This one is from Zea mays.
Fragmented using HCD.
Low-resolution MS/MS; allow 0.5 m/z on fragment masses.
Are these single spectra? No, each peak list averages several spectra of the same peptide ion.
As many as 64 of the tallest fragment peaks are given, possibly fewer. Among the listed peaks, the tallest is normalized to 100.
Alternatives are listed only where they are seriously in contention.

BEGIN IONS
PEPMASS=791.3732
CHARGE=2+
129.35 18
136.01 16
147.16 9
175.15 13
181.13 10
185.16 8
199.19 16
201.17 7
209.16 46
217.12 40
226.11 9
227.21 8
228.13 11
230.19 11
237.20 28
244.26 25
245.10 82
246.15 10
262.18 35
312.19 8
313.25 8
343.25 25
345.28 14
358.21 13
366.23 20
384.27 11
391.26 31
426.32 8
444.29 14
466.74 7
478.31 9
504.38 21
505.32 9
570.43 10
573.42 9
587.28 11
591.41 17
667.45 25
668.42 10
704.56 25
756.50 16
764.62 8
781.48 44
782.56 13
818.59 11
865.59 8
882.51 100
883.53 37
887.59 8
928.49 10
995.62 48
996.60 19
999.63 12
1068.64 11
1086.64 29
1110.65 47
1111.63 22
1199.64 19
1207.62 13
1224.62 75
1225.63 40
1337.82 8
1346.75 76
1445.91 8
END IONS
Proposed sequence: DEINDLTNYIESR
Assignment confidence: 0.99
Molecular formula: C66H104N18O27
Share of listed intensity explained: 59%
Order not shown by the fragments: D1-E2
Peak assignments:
y1 +R: 175.15
y2 +S: 262.18
y3 +E: 391.26
y4 +I: 504.38
y5 +Y: 667.45
y6 +N: 781.48
y7 +T: 882.51
y8 +L: 995.62
y9 +D: 1110.65
y10 +N: 1224.62
y11 +I: 1337.82
b2 +DE: 245.10
b3 +I: 358.21
b5 +ND: 587.28
y2-H2O: 244.26
y7-NH3: 865.59
y10-NH3: 1207.62
b5-NH3: 570.43
a2: 217.12
a4: 444.29
a8: 887.59
immonium Y: 136.01
y4 isotope: 505.32
y5 isotope: 668.42
y7 isotope: 883.53
y8 isotope: 996.60
y9 isotope: 1111.63
y10 isotope: 1225.63